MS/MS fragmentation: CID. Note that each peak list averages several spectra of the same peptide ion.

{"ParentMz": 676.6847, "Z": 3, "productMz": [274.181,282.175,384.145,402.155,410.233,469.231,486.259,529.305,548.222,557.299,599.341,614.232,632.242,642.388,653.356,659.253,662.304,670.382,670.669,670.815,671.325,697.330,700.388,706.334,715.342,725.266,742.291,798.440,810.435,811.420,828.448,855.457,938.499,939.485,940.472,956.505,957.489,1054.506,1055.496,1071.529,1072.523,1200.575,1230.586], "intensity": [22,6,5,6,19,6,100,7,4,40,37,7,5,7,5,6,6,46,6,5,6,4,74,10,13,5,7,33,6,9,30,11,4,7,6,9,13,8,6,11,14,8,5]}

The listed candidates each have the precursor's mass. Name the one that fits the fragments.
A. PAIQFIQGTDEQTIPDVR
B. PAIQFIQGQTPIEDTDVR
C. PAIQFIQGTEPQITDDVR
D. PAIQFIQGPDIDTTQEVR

Option A, PAIQFIQGTDEQTIPDVR.

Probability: 0.99
What each peak is: 486.259 = y4 | 700.388 = y6 | 670.382 = b6 | 557.299 = b5 | 599.341 = y5 | 798.440 = b7 | 828.448 = y7 | 274.181 = y2 | 410.233 = b4 | 1072.523 = b10 iso1 | 957.489 = y8 | 1071.529 = b10 | 855.457 = b8 | 811.420 = y7-NH3 | 956.505 = b9 | 1200.575 = b11 | 1054.506 = b10-NH3 | 529.305 = a5 | 642.388 = a6 | 939.485 = b9-NH3 | 402.155 = int QGTD | 282.175 = b3 | 670.669 = precursor-H2O^3+ | 810.435 = y7-H2O | 671.325 = y12-H2O^2+ iso1 | 1055.496 = b10-NH3 iso1 | 469.231 = y4-NH3 | 1230.586 = y11 | 670.815 = y12-H2O^2+ | 653.356 = b6-NH3 | 938.499 = b9-H2O